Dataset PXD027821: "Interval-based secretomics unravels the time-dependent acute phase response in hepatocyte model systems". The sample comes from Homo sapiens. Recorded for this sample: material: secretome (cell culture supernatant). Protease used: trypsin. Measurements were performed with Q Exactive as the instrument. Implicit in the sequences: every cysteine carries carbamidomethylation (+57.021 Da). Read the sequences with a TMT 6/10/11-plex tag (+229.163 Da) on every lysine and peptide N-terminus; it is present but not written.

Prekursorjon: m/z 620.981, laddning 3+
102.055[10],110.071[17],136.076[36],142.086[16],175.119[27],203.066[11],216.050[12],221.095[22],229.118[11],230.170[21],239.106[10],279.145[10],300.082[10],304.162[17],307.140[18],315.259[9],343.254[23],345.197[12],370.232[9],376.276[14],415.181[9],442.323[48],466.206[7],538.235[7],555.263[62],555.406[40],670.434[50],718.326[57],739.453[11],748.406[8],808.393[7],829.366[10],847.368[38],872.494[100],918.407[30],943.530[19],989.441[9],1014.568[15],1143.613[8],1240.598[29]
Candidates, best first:
- IVLDSDAAEYGGHQ(+0.98)R (high, 99%)
Intensity explained: 79%
Bond coverage: 11 of 14
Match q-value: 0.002
Neutral mass: 1859.921 Da
Assigned peaks:
175.119: y(1)
304.162: y(2)
555.263: y(5)
718.326: y(6)
847.368: y(7)
918.407: y(8)
989.441: y(9)
343.254: b(1)
442.323: b(2)
555.406: b(3)
670.434: b(4)
872.494: b(6)
943.530: b(7)
1014.568: b(8)
1143.613: b(9)
538.235: y(5)-NH3
829.366: y(7)-H2O
415.181: y(7)-H2O(2+)
739.453: b(5)-H2O
315.259: a(1)
203.066: internal DS
229.118: internal LD
102.055: Imm-E
110.071: Imm-H
136.076: Imm-Y
230.170: cleaved tag